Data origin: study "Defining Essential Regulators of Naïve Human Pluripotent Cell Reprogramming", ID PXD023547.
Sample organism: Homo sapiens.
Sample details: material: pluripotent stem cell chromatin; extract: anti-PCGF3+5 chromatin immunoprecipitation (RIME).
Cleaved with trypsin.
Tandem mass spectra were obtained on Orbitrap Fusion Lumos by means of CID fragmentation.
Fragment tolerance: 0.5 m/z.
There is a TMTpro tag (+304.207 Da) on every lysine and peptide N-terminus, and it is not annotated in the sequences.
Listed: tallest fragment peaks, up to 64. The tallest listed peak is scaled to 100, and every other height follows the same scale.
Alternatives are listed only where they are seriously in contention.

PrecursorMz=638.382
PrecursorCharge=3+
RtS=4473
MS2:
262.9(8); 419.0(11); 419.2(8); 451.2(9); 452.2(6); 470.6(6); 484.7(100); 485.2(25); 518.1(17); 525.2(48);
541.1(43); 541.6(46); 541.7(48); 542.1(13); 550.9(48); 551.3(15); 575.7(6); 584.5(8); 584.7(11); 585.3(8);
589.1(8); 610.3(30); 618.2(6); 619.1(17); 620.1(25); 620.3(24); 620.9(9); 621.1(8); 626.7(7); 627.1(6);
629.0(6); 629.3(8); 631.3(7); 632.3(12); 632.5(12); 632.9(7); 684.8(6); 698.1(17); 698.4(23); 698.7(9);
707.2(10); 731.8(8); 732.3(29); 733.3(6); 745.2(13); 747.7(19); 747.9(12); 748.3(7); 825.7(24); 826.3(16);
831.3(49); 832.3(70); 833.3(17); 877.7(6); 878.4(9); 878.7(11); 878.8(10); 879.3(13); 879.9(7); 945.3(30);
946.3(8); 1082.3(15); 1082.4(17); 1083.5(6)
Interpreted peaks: y2 at 262.9; y3 at 419.0; y4 at 518.1; y5 at 631.3; y6 at 745.2; y7 at 832.3; y8 at 945.3; y9 at 1082.4; y9^2 at 541.7; b3 at 619.1; b4 at 732.3; b5 at 831.3; b6^2 at 484.7; b7^2 at 541.1; b8^2 at 584.7; b10^2 at 698.4; b11^2 at 747.7; b12^2 at 825.7; b12^3 at 550.9; b8-18^2 at 575.7; parent-18^3 at 632.3; b4 13C at 733.3; y7 13C at 833.3; y8 13C at 946.3; y9 13C at 1083.5
Candidate peptides: {"ISNIVHISNLVRPF": "secure"}
Chemical formula: C82[13C]7H146N22[15N]2O22
Calculated mass: 1912.1219 Da
Intensity explained: 56%
Bond coverage: 10 of 13
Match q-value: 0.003
Observed mass: 1912.124 Da
Specificity: one end was not made by the enzyme